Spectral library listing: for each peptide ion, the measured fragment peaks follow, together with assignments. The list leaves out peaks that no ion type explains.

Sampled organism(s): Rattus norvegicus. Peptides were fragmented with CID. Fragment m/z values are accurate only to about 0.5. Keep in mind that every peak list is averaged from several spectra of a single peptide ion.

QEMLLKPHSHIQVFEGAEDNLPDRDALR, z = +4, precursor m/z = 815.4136
m/z=315.8 height=18 assignment=y5++
m/z=359.3 height=18 assignment=y3
m/z=535.5 height=77 assignment=y9++
m/z=593.1 height=23 assignment=y10++
m/z=649.2 height=33 assignment=y17+++
m/z=732.6 height=18 assignment=y19+++
m/z=761.7 height=30 assignment=y20+++
m/z=839.6 height=100 assignment=y22+++
m/z=840.3 height=66 assignment=b7
m/z=859.9 height=71 assignment=y15++
m/z=882.4 height=80 assignment=y23+++
m/z=909.2 height=58 assignment=y16++
m/z=957.8 height=24 assignment=y25+++
m/z=973.2 height=76 assignment=y17++
m/z=1001.4 height=71 assignment=y26+++
m/z=1029.8 height=47 assignment=y18++
m/z=1098.1 height=12 assignment=y19++
m/z=1141.8 height=19 assignment=y20++
m/z=1258.9 height=14 assignment=y22++
m/z=1306.2 height=12 assignment=b23-H2O++
Match confidence: 99%

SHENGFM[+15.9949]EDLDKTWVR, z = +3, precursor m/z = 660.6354
m/z=225.1 height=26 assignment=b2
m/z=354.2 height=10 assignment=b3
m/z=517.0 height=12 assignment=y8++
m/z=561.4 height=18 assignment=y4
m/z=562.4 height=6 assignment=y4 isotope
m/z=632.0 height=27 assignment=y15+++
m/z=689.4 height=9 assignment=y5
m/z=757.1 height=15 assignment=y12++
m/z=804.5 height=10 assignment=y6
m/z=814.2 height=53 assignment=y13++
m/z=869.7 height=65 assignment=y14-H2O++
m/z=878.7 height=100 assignment=y14++
m/z=917.6 height=4 assignment=y7
m/z=948.3 height=4 assignment=b8
m/z=1063.4 height=5 assignment=b9
m/z=1291.4 height=5 assignment=b11
Match confidence: 99%